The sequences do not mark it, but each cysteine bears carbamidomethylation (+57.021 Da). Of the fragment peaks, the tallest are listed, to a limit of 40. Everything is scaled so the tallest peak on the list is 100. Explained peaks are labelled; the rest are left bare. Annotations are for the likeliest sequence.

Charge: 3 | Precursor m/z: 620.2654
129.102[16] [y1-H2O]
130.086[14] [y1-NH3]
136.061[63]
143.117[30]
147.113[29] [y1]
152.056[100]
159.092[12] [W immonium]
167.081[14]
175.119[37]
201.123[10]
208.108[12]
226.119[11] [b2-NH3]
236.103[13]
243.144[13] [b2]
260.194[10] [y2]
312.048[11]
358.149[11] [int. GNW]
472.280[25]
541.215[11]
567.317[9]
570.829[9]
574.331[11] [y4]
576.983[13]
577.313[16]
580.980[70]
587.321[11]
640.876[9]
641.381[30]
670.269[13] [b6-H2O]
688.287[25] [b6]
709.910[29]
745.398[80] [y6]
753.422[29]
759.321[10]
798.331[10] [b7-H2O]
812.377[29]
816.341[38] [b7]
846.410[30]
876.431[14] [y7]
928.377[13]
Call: NKSNEDQS[Phospho]MGNWQIK
ID confidence: favoured, 75%
Runners-up: NKS[Phospho]NEDQSMGNWQIK (outside chance, 20%)
From protein: Prelamin-A/C (LMNA, P02545)
Protein's organism: Homo sapiens
Precursor neutral mass: 1857.774 Da

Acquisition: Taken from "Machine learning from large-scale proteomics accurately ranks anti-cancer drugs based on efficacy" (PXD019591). The sample originates from Homo sapiens. Experimental condition: material: cancer cell line. Proteins were proteolysed with trypsin. Instrument used: Q Exactive Plus. Fragmentation used: HCD.